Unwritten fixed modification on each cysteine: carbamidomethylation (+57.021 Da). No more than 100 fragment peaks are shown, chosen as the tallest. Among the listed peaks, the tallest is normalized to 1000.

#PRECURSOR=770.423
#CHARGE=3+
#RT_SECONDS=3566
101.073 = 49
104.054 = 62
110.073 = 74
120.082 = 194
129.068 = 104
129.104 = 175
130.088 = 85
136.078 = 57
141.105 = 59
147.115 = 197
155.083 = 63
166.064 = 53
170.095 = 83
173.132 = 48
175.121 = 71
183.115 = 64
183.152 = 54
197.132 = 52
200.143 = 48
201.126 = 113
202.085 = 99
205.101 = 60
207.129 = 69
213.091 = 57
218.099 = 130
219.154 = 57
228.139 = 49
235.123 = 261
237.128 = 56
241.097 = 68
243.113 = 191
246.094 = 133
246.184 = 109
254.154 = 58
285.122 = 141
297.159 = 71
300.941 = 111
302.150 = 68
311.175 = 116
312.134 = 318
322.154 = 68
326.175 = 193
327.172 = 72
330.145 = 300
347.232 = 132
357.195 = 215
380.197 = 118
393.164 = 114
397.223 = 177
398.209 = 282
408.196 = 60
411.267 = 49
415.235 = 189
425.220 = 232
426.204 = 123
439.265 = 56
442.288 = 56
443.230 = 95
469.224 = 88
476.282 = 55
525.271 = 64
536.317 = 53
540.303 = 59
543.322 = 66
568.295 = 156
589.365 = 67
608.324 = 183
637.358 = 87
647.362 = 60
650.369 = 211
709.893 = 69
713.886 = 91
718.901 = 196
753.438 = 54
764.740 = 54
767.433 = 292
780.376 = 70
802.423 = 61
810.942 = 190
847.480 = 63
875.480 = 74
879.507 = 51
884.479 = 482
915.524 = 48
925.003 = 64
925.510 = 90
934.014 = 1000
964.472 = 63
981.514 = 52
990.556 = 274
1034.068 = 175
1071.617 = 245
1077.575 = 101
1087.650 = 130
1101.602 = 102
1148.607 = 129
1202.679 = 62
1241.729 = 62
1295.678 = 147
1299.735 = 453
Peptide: AGNSIVFSPHPN(deam)ALNSILETVK
Reliability: 95%
PTMs: deamidation on N12; Elemental formula: C103H165N27O33; Calculated monoisotopic mass: 2308.2063 Da; Share of listed intensity explained: 61%; Backbone bonds with an ion: 16 of 21; Protein's organism: Carnobacterium maltaromaticum; Residues the ladder does not order: A1-G2, A13-I17
Marked peaks:
y1 147.115
y2 246.184
y3 347.232
y4 476.282
y5 589.365
y10 1087.650
y11 1202.679
y12 1299.735
y12²⁺ 650.369
y13²⁺ 718.901
y14²⁺ 767.433
y15²⁺ 810.942
y16²⁺ 884.479
y17²⁺ 934.014
y18²⁺ 990.556
y19²⁺ 1034.068
b2 129.068
b3 243.113
b4 330.145
b5 443.230
y1-H2O 129.104
y1-NH3 130.088
y13-H2O²⁺ 709.893
y15-NH3²⁺ 802.423
y16-H2O²⁺ 875.480
y17-H2O²⁺ 925.003
b4-H2O 312.134
b5-H2O 425.220
b5-NH3 426.204
b6-NH3 525.271
a2 101.073
a4 302.150
a5 415.235
precursor-NH3³⁺ 764.740
internal SI-CO 173.132
internal SI-H2O 183.115
internal LN-CO 200.143
internal SI 201.126
internal NS 202.085
internal PN(deam) 213.091
internal LN 228.139
internal PH 235.123
internal SPH 322.154
internal FSPH 469.224
H immonium 110.073
F immonium 120.082
y17-H2O²⁺ M+1 925.510

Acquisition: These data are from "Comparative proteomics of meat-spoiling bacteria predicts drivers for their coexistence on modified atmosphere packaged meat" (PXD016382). Experimental condition: material: bacterial cells; medium: meat simulation medium; time: exponential growth phase. Cleaved with trypsin. Run on Q Exactive HF-X, fragmented with HCD.